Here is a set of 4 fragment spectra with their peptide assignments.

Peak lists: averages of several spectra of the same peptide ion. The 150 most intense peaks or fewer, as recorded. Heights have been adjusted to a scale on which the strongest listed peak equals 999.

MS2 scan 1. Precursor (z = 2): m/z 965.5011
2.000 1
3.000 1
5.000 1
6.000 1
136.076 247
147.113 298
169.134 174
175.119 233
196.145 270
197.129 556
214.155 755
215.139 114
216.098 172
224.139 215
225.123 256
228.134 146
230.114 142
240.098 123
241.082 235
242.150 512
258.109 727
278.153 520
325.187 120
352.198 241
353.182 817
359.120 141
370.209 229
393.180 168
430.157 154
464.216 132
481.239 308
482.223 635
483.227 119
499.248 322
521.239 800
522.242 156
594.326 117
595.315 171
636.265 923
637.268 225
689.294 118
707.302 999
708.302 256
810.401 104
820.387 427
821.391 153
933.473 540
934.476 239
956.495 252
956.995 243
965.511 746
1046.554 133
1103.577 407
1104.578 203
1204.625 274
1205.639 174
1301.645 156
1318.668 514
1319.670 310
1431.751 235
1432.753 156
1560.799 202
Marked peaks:
147.11  y1
278.15  y2
393.18  y3
464.22  y4
521.24  y5
636.27  y6
707.30  y7
820.39  y8
933.47  y9
1046.55  y10
1103.58  y11
1204.63  y12
1318.67  y13
1431.75  y14
1560.80  y15
242.15  b2
370.21  b3
499.25  b4
689.29  y7-H2O
1301.65  y13-NH3
224.14  b2-H2O
225.12  b2-NH3
352.20  b3-H2O
353.18  b3-NH3
481.24  b4-H2O
482.22  b4-NH3
594.33  b5-H2O
595.32  b5-NH3
810.40  b7-NH3
214.16  a2
956.50  precursor-H2O^2
965.51  precursor^2
216.10  int(NT)
228.13  int(IN)
230.11  int(QE-CO)
240.10  int(QE-H2O)
258.11  int(QE)
359.12  int(N(deam)GAD)
483.23  b4-NH3 13C
522.24  y5 13C
637.27  y6 13C
708.30  y7 13C
821.39  y8 13C
934.48  y9 13C
957.00  precursor-H2O^2 13C
1104.58  y11 13C
1205.64  y12 13C
1319.67  y13 13C
1432.75  y14 13C
Candidate: QIQEINTGILIAN(deam)GADMK
Match probability: 0.99
Bond coverage: 16 of 17
From protein: Bifunctional protein GlmU (glmU, P0ACC7)

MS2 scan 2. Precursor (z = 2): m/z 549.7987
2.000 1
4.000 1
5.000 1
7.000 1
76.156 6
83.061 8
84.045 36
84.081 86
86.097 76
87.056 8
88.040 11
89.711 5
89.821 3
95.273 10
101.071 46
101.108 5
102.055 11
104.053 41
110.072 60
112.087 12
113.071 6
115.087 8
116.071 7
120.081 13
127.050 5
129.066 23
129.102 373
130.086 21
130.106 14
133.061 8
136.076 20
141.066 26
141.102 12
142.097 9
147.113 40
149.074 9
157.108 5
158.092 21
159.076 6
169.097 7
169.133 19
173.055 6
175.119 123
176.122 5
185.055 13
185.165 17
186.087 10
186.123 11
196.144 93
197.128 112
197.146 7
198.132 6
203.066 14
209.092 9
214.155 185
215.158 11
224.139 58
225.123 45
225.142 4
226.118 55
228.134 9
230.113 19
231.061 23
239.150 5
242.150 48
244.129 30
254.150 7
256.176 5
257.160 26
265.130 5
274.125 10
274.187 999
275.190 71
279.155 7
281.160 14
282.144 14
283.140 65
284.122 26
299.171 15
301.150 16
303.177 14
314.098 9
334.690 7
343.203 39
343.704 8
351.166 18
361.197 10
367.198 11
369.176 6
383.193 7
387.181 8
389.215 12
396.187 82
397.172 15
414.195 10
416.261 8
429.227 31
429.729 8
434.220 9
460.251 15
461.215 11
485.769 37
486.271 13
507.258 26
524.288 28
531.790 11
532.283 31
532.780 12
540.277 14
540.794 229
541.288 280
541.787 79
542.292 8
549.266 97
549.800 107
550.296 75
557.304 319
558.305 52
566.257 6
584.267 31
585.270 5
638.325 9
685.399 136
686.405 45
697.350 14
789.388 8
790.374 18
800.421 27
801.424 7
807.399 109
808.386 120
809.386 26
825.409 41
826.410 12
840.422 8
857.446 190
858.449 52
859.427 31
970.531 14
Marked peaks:
175.12  y1
274.19  y2
389.22  y3
460.25  y4
557.30  y5
279.16  y5^2
685.40  y6
343.20  y6^2
800.42  y7
857.45  y8
429.23  y8^2
970.53  y9
485.77  y9^2
242.15  b2
299.17  b3
414.20  b4
825.41  b8
157.11  y1-H2O
158.09  y1-NH3
256.18  y2-H2O
257.16  y2-NH3
540.28  y5-NH3
334.69  y6-NH3^2
840.42  y8-NH3
224.14  b2-H2O
225.12  b2-NH3
281.16  b3-H2O
282.14  b3-NH3
396.19  b4-H2O
397.17  b4-NH3
524.29  b5-H2O
807.40  b8-H2O
808.39  b8-NH3
101.07  a1
214.16  a2
540.79  precursor-H2O^2
541.29  precursor-NH3^2
549.80  precursor^2
141.10  int(PA-CO)
169.10  int(PA)
173.06  int(GD)
244.13  int(DK)
284.12  int(PAD)
301.15  int(GDK)
383.19  int(PADV)
84.05  imm(Q-NH3)
84.08  imm(K-NH3)
86.10  imm(L/I)
88.04  imm(D)
101.11  imm(K)
112.09  imm(R-NH3)
176.12  y1 13C
215.16  a2 13C
225.14  b2-H2O 13C
275.19  y2 13C
343.70  y6^2 13C
429.73  y8^2 13C
486.27  y9^2 13C
541.79  precursor-NH3^2 13C
542.29  precursor-NH3^2 13C2
550.30  precursor^2 13C
558.31  y5 13C
686.41  y6 13C
801.42  y7 13C
809.39  b8-NH3 13C
826.41  b8 13C
858.45  y8 13C
Candidate: QLGDKPADVR
Match probability: 0.99
Bond coverage: 9 of 9
From protein: Phosphoribosylformylglycinamidine synthase (purL, P15254)

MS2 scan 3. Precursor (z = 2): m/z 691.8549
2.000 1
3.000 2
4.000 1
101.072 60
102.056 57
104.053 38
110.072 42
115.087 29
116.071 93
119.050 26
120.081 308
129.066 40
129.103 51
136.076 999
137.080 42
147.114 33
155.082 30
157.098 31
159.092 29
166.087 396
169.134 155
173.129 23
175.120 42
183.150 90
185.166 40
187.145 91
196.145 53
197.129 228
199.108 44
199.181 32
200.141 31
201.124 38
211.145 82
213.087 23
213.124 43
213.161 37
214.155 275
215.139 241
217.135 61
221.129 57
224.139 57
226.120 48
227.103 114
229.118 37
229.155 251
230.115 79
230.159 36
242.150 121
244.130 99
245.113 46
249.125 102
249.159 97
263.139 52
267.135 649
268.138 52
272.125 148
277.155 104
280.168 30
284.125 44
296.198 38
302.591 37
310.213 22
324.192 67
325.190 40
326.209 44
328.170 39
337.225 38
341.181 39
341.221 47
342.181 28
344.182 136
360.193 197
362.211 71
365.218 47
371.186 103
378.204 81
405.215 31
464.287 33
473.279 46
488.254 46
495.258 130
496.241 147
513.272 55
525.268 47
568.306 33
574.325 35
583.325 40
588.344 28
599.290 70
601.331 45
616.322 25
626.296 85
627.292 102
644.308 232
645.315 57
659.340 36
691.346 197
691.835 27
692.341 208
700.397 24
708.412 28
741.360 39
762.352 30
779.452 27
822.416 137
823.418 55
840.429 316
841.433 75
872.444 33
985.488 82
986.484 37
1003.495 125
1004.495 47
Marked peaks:
166.09  y1
267.14  y2
242.15  b2
341.22  b3
513.27  b5
644.31  b6
741.36  b7
840.43  b8
1003.50  b9
249.13  y2-H2O
362.21  y3-H2O
525.27  y4-H2O
224.14  b2-H2O
324.19  b3-NH3
495.26  b5-H2O
496.24  b5-NH3
626.30  b6-H2O
822.42  b8-H2O
101.07  a1
214.16  a2
616.32  a6
129.10  int(VG-CO)
157.10  int(VG)
169.13  int(PV-CO)
185.17  int(IV-CO)
187.15  int(LT-CO)
197.13  int(PV)
213.16  int(IV)
215.14  int(LT)
249.16  int(YL-CO)
263.14  int(VY)
272.13  int(VGD)
277.16  int(YL)
328.17  int(MPV)
360.19  int(PVY)
378.20  int(YLT)
473.28  int(PVYL)
574.33  int(PVYLT)
104.05  imm(M)
120.08  imm(F)
136.08  imm(Y)
137.08  imm(Y) 13C
268.14  y2 13C
645.32  b6 13C
823.42  b8-H2O 13C
841.43  b8 13C
1004.50  b9 13C
Candidate: QIVGDMPVYLTF
Match probability: 0.99
Bond coverage: 9 of 11
From protein: Agmatinase (speB, P60651)

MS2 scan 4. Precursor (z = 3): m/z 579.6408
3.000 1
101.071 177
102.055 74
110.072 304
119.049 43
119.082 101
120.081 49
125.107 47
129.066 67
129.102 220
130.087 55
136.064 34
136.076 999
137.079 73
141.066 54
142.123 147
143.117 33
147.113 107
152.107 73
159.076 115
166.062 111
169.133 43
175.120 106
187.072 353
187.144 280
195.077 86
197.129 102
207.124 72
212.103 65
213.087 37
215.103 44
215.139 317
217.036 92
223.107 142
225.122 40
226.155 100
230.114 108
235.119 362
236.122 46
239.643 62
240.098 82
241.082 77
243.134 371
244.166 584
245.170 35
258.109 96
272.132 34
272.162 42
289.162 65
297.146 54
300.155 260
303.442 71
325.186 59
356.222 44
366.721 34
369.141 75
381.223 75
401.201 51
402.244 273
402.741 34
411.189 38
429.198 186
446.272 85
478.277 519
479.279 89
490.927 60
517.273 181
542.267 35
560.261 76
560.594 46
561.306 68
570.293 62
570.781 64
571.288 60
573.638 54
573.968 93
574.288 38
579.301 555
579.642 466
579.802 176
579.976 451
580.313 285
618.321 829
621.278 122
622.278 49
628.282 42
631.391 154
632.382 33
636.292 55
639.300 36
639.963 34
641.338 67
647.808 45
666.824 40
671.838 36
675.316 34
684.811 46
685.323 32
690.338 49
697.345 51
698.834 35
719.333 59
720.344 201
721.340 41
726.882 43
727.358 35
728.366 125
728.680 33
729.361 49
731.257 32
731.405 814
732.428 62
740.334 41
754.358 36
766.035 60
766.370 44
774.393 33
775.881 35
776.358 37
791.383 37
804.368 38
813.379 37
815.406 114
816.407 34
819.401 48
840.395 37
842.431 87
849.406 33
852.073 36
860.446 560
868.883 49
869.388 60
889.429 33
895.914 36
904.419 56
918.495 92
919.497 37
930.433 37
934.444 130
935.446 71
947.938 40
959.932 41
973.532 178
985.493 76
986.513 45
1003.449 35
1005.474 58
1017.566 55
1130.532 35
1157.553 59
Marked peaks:
175.12  y1
446.27  y4
631.39  y6
732.43  y7
366.72  y7^2
402.24  y8^2
918.50  y9
1017.57  y10
272.13  b2
621.28  b4
720.34  b5
819.40  b6
934.44  b7
1005.47  b8
401.20  b6-H2O^2
573.64  precursor-H2O^3
573.97  precursor-NH3^3
579.64  precursor^3
136.08  imm(Y)
137.08  imm(Y) 13C
402.74  y8^2 13C
579.98  precursor^3 13C
580.31  precursor^3 13C2
622.28  b4 13C
721.34  b5 13C
919.50  y9 13C
935.45  b7 13C
Candidate: RDWYVVDATGKTLGR
Match probability: 0.99
Bond coverage: 9 of 14
From protein: Large ribosomal subunit protein uL13 (rplM, P0AA10)

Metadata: Sample: Escherichia coli. Precursor fragmentation: HCD.